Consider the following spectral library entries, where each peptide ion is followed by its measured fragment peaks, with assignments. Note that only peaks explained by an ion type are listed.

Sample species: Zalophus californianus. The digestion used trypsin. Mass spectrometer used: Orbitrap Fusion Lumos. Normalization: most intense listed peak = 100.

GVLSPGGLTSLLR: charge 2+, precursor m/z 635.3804
913.551,100.00 [y9]
457.279,33.47 [y9 2+]
1000.583,30.57 [y10]
816.497,29.71 [y8]
129.102,19.08 [a2]
201.124,16.27 [int(LS)]
270.182,15.03 [b3]
157.097,13.29 [b2]
589.369,12.50 [y5]
759.476,11.82 [y7]
175.119,8.42 [y1]
1113.669,7.87 [y11]
357.214,6.79 [b4]
500.795,5.68 [y10 2+]
173.129,5.24 [int(LS-CO)]
896.526,4.36 [y9-NH3]
155.082,4.32 [int(PG)]
212.103,3.92 [int(PGG)]
488.322,3.84 [y4]
702.454,3.45 [y6]
339.204,3.17 [b4-H2O]
143.118,3.05 [int(GL-CO)]
325.189,2.78 [int(PGGL)]
895.541,2.76 [y9-H2O]
185.092,2.35 [int(SP)]
171.113,2.21 [int(GL)]
288.204,1.82 [y2]
252.171,1.75 [b3-H2O]
183.113,1.57 [int(LS-H2O)]
299.136,1.55 [int(SPGG)]
448.272,1.52 [y9-H2O 2+]
983.558,1.50 [y10-NH3]
Match probability: 99%

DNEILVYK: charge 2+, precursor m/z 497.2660
310.178,100.00 [y2]
522.331,56.69 [y4]
147.113,38.77 [y1]
230.078,37.87 [b2]
263.141,34.45 [int(VY)]
409.247,32.25 [y3]
129.103,24.24 [y1-H2O]
635.416,20.61 [y5]
136.076,19.06 [Imm-Y]
359.122,18.71 [b3]
342.095,17.18 [b3-NH3]
764.458,16.66 [y6]
213.052,16.32 [b2-NH3]
130.087,13.88 [y1-NH3]
202.083,12.84 [a2]
356.220,12.57 [int(EIL)]
212.068,12.54 [b2-H2O]
213.161,12.52 [int(LV)]
227.177,12.08 [int(IL)]
292.167,10.33 [y2-H2O]
243.135,9.48 [int(EI)]
185.166,8.42 [int(LV-CO)]
455.180,8.14 [b4-NH3]
326.246,7.26 [int(ILV)]
235.146,6.22 [int(VY-CO)]
746.447,6.05 [y6-H2O]
341.111,5.10 [b3-H2O]
215.140,5.04 [int(EI-CO)]
102.055,4.97 [Imm-E]
244.094,4.59 [int(NE)]
338.209,4.54 [int(EIL-H2O)]
472.206,4.14 [b4]
199.182,4.08 [int(IL-CO)]
455.291,4.06 [int(EILV)]
216.099,2.82 [int(NE-CO)]
Match probability: 99%